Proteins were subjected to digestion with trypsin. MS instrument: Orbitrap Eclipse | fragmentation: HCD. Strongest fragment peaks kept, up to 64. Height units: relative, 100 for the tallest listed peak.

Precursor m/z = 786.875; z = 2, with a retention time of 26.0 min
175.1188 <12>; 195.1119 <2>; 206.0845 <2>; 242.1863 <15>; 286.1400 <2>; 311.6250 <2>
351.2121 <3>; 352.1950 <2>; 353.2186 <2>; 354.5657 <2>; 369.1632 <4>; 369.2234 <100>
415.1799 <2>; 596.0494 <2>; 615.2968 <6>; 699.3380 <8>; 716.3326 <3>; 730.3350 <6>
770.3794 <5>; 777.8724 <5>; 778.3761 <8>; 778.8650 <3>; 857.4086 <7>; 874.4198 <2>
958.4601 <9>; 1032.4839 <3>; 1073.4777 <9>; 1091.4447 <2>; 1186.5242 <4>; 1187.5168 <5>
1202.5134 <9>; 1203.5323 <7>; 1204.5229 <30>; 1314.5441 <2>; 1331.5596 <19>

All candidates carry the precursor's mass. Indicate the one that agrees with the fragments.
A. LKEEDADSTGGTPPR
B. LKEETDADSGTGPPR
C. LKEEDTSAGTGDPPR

The peptide is LKEEDTSAGTGDPPR (C).

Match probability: 99%
Annotation: y3+ at 369.2234, b12+ at 1204.5229, y13+ at 1331.5596, b2+ at 242.1863, y1+ at 175.1188, y12+ at 1202.5134, y11+ at 1073.4777, y10+ at 958.4601, y7+ at 699.3380, precursor-NH3++ at 778.3761, y9+ at 857.4086, y14++ at 730.3350, b5+ at 615.2968, precursor-H2O++ at 777.8724, y8+ at 770.3794, b12-NH3+ at 1187.5168, b12-H2O+ at 1186.5242, b6+ at 716.3326, y3-H2O+ at 351.2121, b10+ at 1032.4839, b8+ at 874.4198, y3-NH3+ at 352.1950, int. PP at 195.1119, y13-NH3+ at 1314.5441, b3-H2O+ at 353.2186